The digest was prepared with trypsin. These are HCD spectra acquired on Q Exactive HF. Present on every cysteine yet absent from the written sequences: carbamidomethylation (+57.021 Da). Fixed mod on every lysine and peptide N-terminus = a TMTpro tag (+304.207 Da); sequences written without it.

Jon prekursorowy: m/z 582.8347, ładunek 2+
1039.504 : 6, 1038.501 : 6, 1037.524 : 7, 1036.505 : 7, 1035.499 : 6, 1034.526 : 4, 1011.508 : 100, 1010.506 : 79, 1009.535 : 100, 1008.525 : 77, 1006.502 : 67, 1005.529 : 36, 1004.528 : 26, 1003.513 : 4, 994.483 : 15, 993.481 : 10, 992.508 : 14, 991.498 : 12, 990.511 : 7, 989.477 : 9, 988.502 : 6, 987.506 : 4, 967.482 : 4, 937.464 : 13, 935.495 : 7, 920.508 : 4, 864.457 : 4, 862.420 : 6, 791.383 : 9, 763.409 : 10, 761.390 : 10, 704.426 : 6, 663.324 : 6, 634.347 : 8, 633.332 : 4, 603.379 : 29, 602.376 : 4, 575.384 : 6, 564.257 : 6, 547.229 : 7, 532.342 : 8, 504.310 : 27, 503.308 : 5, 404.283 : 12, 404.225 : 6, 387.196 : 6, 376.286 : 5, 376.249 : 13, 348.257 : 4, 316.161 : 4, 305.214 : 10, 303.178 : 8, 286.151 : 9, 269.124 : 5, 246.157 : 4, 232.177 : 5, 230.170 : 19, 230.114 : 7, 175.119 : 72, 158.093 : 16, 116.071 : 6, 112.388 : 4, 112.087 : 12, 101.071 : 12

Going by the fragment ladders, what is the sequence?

Since the precursor at m/z 582.8347 has charge 2+, its neutral mass is 1163.655 Da.

y ladder from the C-terminus, baseline water + proton = 19.018:
y1 175.119: +156.101 = R
y2 246.157: +71.038 = A
y(n) 633.332: +387.175 = a stretch that the mass alone does not identify
y(n) 761.390: +128.058 = Q
Step from the final y ion to the whole peptide (MH+): 403.27 = V with the terminal +304.21

Reading the b ions from the N-terminus, with a proton (1.007) as the start:
b1 404.283: +403.276 = V with the terminal +304.21
b2 532.342: +128.059 = Q
b3 603.379: +71.037 = A
b4 704.426: +101.047 = T

Given the precursor mass, the b ion at 704.426 and the y ion at 246.157 break bonds that are 215.09 apart: a gap consistent with N + T, or Q + S

These steps get as far as VQAT[gap 215.09]AR, leaving the gaps open.

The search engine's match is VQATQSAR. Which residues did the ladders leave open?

The gap of 215.09 is QS, calculated 215.091.
Whole peptide: calculated 1163.658 Da, measured 1163.655.

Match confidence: almost certain
Peak assignments:
  101.071 imm Q
  112.087 imm R-NH3
  158.093 y1-NH3+
  175.119 y1+
  246.157 y2+
  305.214 tag ion
  316.161 y3-NH3+
  376.286 a1+
  404.283 b1+
  532.342 b2+
  575.384 a3+
  603.379 b3+
  633.332 y6+
  704.426 b4+
  761.390 y7+
Probably co-isolated: AQVCTQR (2+), giving y2+ 303.178, y3+ 404.225, b2+ 504.310, y4+ 564.257, y5+ 663.324, b4+ 763.409, y6+ 791.383, b5+ 864.457